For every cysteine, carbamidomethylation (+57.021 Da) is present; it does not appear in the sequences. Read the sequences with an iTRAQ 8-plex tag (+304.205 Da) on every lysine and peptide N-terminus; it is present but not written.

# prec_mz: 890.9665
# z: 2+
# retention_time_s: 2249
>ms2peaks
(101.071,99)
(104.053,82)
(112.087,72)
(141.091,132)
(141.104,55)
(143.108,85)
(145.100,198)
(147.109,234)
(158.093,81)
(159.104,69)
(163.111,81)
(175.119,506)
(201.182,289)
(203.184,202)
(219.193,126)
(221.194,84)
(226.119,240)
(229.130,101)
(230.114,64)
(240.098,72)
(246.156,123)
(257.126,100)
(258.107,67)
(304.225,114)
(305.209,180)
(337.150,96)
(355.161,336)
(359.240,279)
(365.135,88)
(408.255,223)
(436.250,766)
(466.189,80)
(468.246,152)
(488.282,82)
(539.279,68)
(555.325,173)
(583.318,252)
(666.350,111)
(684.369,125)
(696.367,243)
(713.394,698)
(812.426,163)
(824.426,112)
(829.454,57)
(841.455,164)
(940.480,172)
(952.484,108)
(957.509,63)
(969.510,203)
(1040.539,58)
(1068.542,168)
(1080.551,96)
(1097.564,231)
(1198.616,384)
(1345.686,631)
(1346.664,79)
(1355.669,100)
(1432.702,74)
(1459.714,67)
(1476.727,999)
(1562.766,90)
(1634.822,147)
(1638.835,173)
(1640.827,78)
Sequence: MFTQQQPQELAR
Match confidence: 0.99
Modifications: only the fixed ones; Formula: C70[13C]7H125N22[15N]O23S; Monoisotopic mass: 1779.9245 Da; Precursor mass error: -3.4 ppm; Explained intensity: 65%; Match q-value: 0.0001; Measured neutral mass: 1779.918 Da
Fragment annotation: b1 at 436.250, y6 at 713.394, y11 at 1345.686, y1 at 175.119, y10 at 1198.616, internal-PQE at 355.161, y3 at 359.240, b2 at 583.318, y6-NH3 at 696.367, internal-QP at 226.119, y9 at 1097.564, a1 at 408.255, y8 at 969.510, a2 at 555.325, b5 at 940.480, b6 at 1068.542, y7 at 841.455, b4 at 812.426, internal-PQEL at 468.246, b3 at 684.369, y2 at 246.156, y7-NH3 at 824.426, y8-NH3 at 952.484, y2-NH3 at 229.130, internal-QQ at 257.126, imm(Q) at 101.071, y9-NH3 at 1080.551, internal-PQE-H2O at 337.150, imm(M) at 104.053, y4 at 488.282, y1-NH3 at 158.093, internal-QE-H2O at 240.098, imm(R-NH3) at 112.087, internal-PQELA at 539.279, internal-QE at 258.107, internal-TQ at 230.114

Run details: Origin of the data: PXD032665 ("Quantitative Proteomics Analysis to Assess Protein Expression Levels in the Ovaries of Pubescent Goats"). Sample from Capra hircus. Protease for the digest: trypsin. Instrument for these spectra: Q Exactive HF.